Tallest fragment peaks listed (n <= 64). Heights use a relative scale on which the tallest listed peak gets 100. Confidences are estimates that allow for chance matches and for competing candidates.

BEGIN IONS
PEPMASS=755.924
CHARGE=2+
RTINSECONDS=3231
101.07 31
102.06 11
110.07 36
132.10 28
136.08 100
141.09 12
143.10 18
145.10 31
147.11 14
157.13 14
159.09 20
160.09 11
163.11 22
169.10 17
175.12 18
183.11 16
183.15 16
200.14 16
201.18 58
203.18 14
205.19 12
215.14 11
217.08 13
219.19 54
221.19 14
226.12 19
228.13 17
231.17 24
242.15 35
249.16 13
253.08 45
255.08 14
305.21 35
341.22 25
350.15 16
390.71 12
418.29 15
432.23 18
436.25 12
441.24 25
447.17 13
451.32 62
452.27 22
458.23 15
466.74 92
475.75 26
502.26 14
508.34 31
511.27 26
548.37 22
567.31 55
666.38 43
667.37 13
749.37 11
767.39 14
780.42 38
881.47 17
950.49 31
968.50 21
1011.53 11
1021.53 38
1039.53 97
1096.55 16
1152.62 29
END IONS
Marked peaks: {"132.10": "y_1 +L", "231.17": "y_2 +V", "567.31": "b_2 +(+304.21)-FD", "666.38": "b_3 +V", "780.42": "b_4 +N", "881.47": "b_5 +T", "968.50": "b_6 +S", "1039.53": "b_7 +A", "1152.62": "b_8 +I", "341.22": "y_3-H2O", "950.49": "b_6-H2O", "1021.53": "b_7-H2O", "101.07": "imm Q"}
ID: (+304.21)-FDVNTSAIQVL [0.99]
Molecular formula: C61[13C]7H111N16[15N]O21
Explained intensity: 28%
Backbone bonds with an ion: 9 of 10
Precursor neutral mass: 1509.833 Da
Termini: one end was not made by the enzyme
Stretches of unproven order: F1-D2

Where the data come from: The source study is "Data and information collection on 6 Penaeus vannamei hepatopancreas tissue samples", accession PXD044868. Sample origin: Penaeus vannamei. Experimental condition: material: hepatopancreas; treatment: white spot syndrome virus infection; time: 12 h post infection. Peptides were generated by digestion with trypsin. The mass spectrometer was Q Exactive HF.